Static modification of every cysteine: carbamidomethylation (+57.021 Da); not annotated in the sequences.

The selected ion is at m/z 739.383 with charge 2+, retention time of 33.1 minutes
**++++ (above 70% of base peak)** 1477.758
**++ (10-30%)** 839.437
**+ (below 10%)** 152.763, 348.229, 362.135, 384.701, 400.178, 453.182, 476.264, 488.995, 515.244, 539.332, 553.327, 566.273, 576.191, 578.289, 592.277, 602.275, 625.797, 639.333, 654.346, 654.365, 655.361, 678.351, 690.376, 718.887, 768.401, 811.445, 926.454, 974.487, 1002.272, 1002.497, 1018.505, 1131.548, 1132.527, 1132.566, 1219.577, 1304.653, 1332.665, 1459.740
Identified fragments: 384.701 [b(7)++], 476.264 [y(4)], 539.332 [b(5)], 566.273 [b(10)++], 639.333 [y(5)], 654.365 [b(6)], 768.401 [b(7)], 811.445 [a(8)], 839.437 [b(8)], 1002.497 [b(9)], 1131.548 [b(10)], 1304.653 [y(12)-NH3], 1477.758 [precursor]
What it could be:
1. RALPTDNAYESLK	99%
Modified residues: none; Molecular formula: C64H104N18O22; Theoretical neutral mass: 1476.7573 Da; From protein: Alpha-2-macroglobulin-like (LOC113058413, A0A6P6LBR4); Location: 654-666; Observed mass: 1476.751 Da; Order not shown by the fragments: R1-T5, S11-K13

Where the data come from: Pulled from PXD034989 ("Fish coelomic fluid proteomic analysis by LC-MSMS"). Proteins were subjected to digestion with trypsin. The mass spectrometer was timsTOF Pro.